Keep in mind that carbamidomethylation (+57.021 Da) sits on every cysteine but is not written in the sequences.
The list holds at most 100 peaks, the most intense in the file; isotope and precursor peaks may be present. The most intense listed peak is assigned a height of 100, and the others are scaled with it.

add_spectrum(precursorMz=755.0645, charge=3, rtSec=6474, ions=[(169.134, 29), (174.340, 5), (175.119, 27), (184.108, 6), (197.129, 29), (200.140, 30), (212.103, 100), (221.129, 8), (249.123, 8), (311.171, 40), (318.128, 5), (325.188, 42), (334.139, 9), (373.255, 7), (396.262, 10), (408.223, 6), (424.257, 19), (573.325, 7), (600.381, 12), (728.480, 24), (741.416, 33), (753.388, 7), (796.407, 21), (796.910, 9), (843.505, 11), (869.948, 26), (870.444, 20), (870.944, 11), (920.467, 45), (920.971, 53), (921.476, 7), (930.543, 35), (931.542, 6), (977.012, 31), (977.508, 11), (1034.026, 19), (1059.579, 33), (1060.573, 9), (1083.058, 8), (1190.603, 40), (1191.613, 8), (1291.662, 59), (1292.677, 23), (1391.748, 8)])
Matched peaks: 175.119 [y1 +R]; 373.255 [y3 +VV]; 600.381 [y5 +NI]; 728.480 [y6 +K]; 843.505 [y7 +D]; 930.543 [y8 +S]; 1059.579 [y9 +E]; 1190.603 [y10 +M]; 1291.662 [y11 +T]; 796.407 [y14 2+ +SNV]; 869.948 [y15 2+ +F]; 920.467 [y16 2+ +T]; 977.012 [y17 2+ +I]; 1034.026 [y18 2+ +N]; 197.129 [b2 +VP]; 311.171 [b3 +N]; 424.257 [b4 +I]; 169.134 [a2]; 396.262 [a4]; 184.108 [int(PN-CO)]; 212.103 [int(PN)]; 221.129 [int(TF-CO)]; 249.123 [int(TF)]; 325.188 [int(PNI)]; 796.910 [y14 2+ iso1]; 870.444 [y15 2+ iso1]; 870.944 [y15 2+ iso2]; 920.971 [y16 2+ iso1]; 921.476 [y16 2+ iso2]; 931.542 [y8 iso1]; 977.508 [y17 2+ iso1]; 1060.573 [y9 iso1]; 1191.613 [y10 iso1]
Peptide call: VPNITFSNVTMESDKNIVVR
P(correct): 0.99
PTMs: none
Chemical formula: C98H163N27O32S
Calculated monoisotopic mass: 2262.1678 Da
Mass error: +1.7 ppm
Cleavages seen: 14 of 19
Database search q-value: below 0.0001
Protein match: Probable clathrin heavy chain 1 (chc-1, P34574)
Order not fixed by the main ion series: V1-P2, S7-V9, N16-I17

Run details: The sample originates from Caenorhabditis elegans. Experimental condition: material: whole animals, neuronal proteins labelled by TurboID; genotype: pan-neuronal pkc-1(A160E) gain of function; pan-neuronal TurboID; time: young adult; extract: streptavidin-enriched proteins, total peptides. The digesting enzyme was trypsin. Acquired on Q Exactive HF with HCD.